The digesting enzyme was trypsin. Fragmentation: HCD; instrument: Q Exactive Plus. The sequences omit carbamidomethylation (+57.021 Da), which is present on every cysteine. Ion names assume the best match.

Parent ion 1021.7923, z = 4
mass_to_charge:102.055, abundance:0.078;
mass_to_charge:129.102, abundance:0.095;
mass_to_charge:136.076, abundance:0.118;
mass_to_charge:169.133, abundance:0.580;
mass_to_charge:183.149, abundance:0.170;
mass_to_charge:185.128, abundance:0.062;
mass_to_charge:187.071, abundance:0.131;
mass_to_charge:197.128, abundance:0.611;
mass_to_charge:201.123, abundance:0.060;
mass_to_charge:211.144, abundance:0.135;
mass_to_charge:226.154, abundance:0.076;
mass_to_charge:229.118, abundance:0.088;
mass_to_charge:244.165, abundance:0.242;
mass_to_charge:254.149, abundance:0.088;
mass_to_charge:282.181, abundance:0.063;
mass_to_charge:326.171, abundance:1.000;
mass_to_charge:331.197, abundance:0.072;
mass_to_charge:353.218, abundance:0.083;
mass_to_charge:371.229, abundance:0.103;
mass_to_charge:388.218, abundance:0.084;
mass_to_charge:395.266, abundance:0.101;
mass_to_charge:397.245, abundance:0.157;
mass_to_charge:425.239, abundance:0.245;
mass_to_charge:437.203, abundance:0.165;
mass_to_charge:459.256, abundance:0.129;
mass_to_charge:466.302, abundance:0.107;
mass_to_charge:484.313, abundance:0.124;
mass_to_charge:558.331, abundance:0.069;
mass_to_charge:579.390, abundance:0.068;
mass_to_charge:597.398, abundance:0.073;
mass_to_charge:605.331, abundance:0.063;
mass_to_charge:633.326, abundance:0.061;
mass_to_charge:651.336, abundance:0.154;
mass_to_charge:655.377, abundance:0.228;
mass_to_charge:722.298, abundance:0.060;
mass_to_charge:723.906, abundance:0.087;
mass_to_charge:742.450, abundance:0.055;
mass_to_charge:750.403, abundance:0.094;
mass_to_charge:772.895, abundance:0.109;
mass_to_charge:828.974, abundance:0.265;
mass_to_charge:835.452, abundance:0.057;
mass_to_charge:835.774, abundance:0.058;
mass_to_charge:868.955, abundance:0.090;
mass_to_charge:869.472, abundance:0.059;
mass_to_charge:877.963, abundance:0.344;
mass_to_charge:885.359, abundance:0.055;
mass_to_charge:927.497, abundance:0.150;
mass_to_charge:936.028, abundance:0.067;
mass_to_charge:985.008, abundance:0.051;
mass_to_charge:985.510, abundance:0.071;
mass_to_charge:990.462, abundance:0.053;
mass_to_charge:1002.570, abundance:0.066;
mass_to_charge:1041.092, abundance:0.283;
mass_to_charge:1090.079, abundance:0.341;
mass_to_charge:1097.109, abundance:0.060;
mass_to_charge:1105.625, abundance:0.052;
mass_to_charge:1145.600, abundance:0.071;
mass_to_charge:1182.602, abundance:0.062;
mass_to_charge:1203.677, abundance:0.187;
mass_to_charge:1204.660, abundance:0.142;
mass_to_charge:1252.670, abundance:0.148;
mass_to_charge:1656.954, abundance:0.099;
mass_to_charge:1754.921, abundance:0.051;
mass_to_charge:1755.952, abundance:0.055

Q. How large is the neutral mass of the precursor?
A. The calculation (m/z − 1.00728) × 4 returns 4083.140 Da.

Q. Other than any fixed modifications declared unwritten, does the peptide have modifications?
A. Yes, namely phosphorylation on S32.

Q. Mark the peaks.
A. 102.055 -> imm E, 129.102 -> y1-H2O, 136.076 -> imm Y, 169.133 -> int VP-CO, 183.149 -> int PL-CO, 185.128 -> b2, 187.071 -> int GE, 197.128 -> int VP, 201.123 -> int EV-CO, 211.144 -> int PL, 226.154 -> y2-H2O, 229.118 -> int EV, 244.165 -> y2, 254.149 -> b3-H2O, 326.171 -> int EVP, 331.197 -> y3, 353.218 -> b4-H2O, 371.229 -> b4, 388.218 -> y4, 425.239 -> int EVPV, 459.256 -> y5, 466.302 -> b5-H2O, 484.313 -> b5, 579.390 -> b6-H2O, 597.398 -> b6, 651.336 -> int PVEPLD, 655.377 -> y7, 723.906 -> y15-H3PO4^2+, 742.450 -> b7-H2O, 772.895 -> y15^2+, 828.974 -> y17-H3PO4^2+, 868.955 -> y17-H2O^2+, 877.963 -> y17^2+, 927.497 -> y18^2+, 936.028 -> y19-H3PO4^2+, 985.008 -> y19^2+, 985.510 -> y19^2+ iso1, 990.462 -> y10, 1041.092 -> y21-H3PO4^2+, 1090.079 -> y21^2+, 1145.600 -> y22-H2O^2+, 1182.602 -> b11, 1203.677 -> y24-H3PO4^2+, 1252.670 -> y24^2+, 1656.954 -> y17-H3PO4, 1754.921 -> y17

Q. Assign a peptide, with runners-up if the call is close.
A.
- LASVLLYSDYGIGEVPVEPLDVPLPSTIRPAS(+79.97)PVAGSPK (95%)

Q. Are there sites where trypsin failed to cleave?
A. No missed cleavages.

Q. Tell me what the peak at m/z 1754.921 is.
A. The annotation at m/z 1754.921 is y17, which stands for the last 17 residues (PLPSTIRPASPVAGSPK), charge 1+.

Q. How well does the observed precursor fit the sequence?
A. Against the calculated m/z of 1021.7878, the error is +4.4 ppm.

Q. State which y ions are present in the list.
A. y2, y3, y4, y5, y7, y10, y15, y17, y18, y19, y21 and y24.